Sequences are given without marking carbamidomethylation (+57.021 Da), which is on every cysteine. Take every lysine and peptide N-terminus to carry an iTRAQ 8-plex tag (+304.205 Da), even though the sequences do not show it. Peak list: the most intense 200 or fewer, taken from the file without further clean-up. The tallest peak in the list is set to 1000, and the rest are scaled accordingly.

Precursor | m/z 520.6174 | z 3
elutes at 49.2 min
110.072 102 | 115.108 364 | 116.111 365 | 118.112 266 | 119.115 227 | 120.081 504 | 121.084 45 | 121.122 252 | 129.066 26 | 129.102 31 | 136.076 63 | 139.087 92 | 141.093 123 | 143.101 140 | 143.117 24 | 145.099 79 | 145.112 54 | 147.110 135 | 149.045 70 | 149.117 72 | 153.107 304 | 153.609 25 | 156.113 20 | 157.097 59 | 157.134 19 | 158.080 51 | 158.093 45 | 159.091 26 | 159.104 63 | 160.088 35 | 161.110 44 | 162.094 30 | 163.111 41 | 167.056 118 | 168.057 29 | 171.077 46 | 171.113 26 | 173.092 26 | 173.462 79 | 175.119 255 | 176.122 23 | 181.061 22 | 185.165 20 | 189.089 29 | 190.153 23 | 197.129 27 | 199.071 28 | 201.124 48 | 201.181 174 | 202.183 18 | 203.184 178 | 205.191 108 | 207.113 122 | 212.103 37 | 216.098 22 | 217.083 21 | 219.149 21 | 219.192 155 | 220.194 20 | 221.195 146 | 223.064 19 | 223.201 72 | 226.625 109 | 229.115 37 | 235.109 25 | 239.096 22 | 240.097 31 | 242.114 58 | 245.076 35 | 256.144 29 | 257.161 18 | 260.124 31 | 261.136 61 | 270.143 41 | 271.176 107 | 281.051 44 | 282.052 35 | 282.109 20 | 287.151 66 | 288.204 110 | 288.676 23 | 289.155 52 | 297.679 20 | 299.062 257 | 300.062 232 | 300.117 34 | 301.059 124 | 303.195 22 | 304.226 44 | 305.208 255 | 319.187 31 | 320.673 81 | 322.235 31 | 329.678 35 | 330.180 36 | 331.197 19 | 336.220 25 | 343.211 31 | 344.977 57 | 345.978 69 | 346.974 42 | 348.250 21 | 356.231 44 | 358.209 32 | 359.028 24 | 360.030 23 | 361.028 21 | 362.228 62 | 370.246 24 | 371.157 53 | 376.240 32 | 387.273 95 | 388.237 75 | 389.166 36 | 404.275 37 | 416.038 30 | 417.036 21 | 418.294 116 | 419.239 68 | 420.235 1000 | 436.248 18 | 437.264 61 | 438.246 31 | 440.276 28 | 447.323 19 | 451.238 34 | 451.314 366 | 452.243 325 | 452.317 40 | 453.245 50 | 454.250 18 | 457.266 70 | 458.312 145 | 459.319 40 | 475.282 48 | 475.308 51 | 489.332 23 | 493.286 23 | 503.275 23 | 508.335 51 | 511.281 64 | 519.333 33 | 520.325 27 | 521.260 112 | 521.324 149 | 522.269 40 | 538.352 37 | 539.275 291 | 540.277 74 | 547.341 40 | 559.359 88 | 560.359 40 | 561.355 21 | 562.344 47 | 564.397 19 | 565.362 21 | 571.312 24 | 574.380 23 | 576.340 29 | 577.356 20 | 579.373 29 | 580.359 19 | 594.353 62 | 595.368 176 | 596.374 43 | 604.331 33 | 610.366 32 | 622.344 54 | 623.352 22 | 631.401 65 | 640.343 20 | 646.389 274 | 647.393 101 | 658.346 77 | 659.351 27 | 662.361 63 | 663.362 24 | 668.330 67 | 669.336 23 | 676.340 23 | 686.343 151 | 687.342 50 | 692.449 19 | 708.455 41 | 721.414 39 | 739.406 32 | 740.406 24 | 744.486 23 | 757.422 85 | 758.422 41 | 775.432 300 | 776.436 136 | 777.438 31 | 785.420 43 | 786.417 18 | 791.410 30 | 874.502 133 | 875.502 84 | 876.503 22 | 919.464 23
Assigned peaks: 115.108 reporter ion, 116.111 reporter ion, 118.112 reporter ion, 119.115 reporter ion, 121.122 reporter ion, 158.093 y(1)-17, 175.119 y(1), 176.122 y(1)+i, 242.114 internal STA-18, 260.124 internal STA, 271.176 y(2)-17, 288.204 y(2), 370.246 y(3)-17, 387.273 y(3), 389.166 internal ESTA, 452.243 b(1), 453.245 b(1)+i, 454.250 b(1)+2i, 458.312 y(4), 459.319 y(4)+i, 475.282 b(2)-64, 511.281 y(9)^2, 539.275 b(2), 540.277 b(2)+i, 559.359 y(5), 560.359 y(5)+i, 646.389 y(6), 647.393 y(6)+i, 658.346 a(3), 659.351 a(3)+i, 668.330 b(3)-18, 669.336 b(3)-18+i, 686.343 b(3), 687.342 b(3)+i, 757.422 y(7)-18, 758.422 y(7)-18+i, 775.432 y(7), 776.436 y(7)+i, 777.438 y(7)+2i, 785.420 b(4), 786.417 b(4)+i, 874.502 y(8), 875.502 y(8)+i, 876.503 y(8)+2i
Top candidate: M[Oxidation]SFVESTAVLR [confident]
Elemental formula: C61[13C]7H114N17[15N]O21S
Calculated mass: 1558.8332 Da
Observed mass: 1558.830 Da

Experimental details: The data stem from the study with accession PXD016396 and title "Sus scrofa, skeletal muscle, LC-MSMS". Sample source (organism): Sus scrofa domesticus. Muscle lysed in SDS/urea buffer with PMSF, reduced with TCEP, alkylated with iodoacetamide, trypsin digested, iTRAQ 8-plex labelled, pooled and fractionated; nano-LC-MS/MS on an Orbitrap instrument. Experimental condition: run type: fraction series; strain: Duroc x Landrace x Large White crossbred; material: longissimus dorsi skeletal muscle; multiplexed diets: control (1.31% lysine), lysine deficiency (0.83% lysine), lysine rescue, pooled reference; fraction: 8. The sample was digested using trypsin. The peptide ions were fragmented by HCD; the mass spectrometer was Orbitrap Fusion.